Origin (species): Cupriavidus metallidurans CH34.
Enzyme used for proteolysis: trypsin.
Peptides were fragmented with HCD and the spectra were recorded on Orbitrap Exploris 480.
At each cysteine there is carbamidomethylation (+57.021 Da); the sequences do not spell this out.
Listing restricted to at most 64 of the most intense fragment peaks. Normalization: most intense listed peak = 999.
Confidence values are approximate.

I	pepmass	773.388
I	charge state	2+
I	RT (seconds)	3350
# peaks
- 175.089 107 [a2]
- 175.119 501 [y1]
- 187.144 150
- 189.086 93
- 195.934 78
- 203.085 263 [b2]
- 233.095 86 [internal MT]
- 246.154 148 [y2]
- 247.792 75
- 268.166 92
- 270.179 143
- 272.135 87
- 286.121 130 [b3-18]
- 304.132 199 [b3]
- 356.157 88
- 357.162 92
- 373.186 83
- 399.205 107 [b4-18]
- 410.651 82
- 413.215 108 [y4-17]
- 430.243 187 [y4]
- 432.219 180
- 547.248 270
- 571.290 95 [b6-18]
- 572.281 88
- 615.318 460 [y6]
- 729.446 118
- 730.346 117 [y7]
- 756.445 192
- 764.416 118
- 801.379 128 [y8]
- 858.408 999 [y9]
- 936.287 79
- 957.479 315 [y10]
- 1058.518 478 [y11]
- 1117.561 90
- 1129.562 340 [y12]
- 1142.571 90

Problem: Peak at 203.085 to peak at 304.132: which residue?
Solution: Gap 101.047: threonine (T), residue mass 101.048.

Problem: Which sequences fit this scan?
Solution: AMTLATVGADGQPSAR - high, 99%

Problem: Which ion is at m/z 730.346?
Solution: mz=730.346; ion=y7; description=the last 7 residues (DGQPSAR), charge 1+

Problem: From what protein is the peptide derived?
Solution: Pyridoxine/pyridoxamine 5'-phosphate oxidase (pdxH, Q1LK07), residues 46 to 61.